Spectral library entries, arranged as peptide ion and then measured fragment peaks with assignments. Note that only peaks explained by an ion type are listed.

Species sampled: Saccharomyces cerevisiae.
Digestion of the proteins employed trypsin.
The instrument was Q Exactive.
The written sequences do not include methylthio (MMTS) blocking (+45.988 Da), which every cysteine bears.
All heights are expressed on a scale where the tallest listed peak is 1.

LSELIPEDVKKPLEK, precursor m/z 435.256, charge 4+
pk 129.102 1.00 <y(1)-18>
pk 130.086 0.43 <y(1)-17>
pk 147.112 0.60 <y(1)>
pk 173.128 0.32 <a(2)>
pk 183.112 0.24 <b(2)-18>
pk 201.122 0.33 <b(2)>
pk 258.145 0.17 <y(2)-18>
pk 276.156 0.08 <y(2)>
pk 312.155 0.58 <b(3)-18>
pk 330.164 0.62 <b(3)>
pk 342.128 0.46 <int(PED)>
pk 415.254 0.24 <a(4)>
pk 421.277 0.08 <y(7)^2>
pk 425.240 0.08 <b(4)-18>
pk 441.199 0.11 <int(PEDV)>
pk 443.249 0.26 <b(4)>
pk 486.290 0.67 <y(4)>
pk 543.309 0.18 <y(9)^2>
pk 582.834 0.10 <y(10)-18^2>
pk 591.838 0.89 <y(10)^2>
pk 614.386 0.28 <y(5)>
pk 742.477 0.20 <y(6)>
pk 956.572 0.23 <y(8)>
pk 1085.620 0.08 <y(9)>
pk 1182.673 0.09 <y(10)>
Est. probability: 0.99

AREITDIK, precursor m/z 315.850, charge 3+
pk 74.061 0.15 <y(1)^2>
pk 84.045 0.05 <imm(E-18)>
pk 84.081 0.12 <imm(K-17)>
pk 86.097 1.00 <imm(L/I)>
pk 88.040 0.02 <imm(D)>
pk 102.055 0.04 <imm(E)>
pk 129.102 0.21 <y(1)-18>
pk 130.086 0.11 <y(1)-17>
pk 147.113 0.22 <y(1)>
pk 187.144 0.19 <int(IT-28)>
pk 197.128 0.04 <int(IT-18)>
pk 211.118 0.09 <b(2)-17>
pk 215.139 0.09 <int(IT)>
pk 217.081 0.04 <int(TD)>
pk 228.145 0.07 <b(2)>
pk 242.186 0.01 <y(2)-18>
pk 243.134 0.03 <int(EI)>
pk 260.196 0.20 <y(2)>
pk 329.192 0.09 <a(3)>
pk 357.187 0.20 <b(3)>
pk 442.277 0.05 <a(4)>
pk 452.264 0.01 <b(4)-18>
pk 470.271 0.08 <b(4)>
pk 476.271 0.08 <y(4)>
Est. probability: 0.99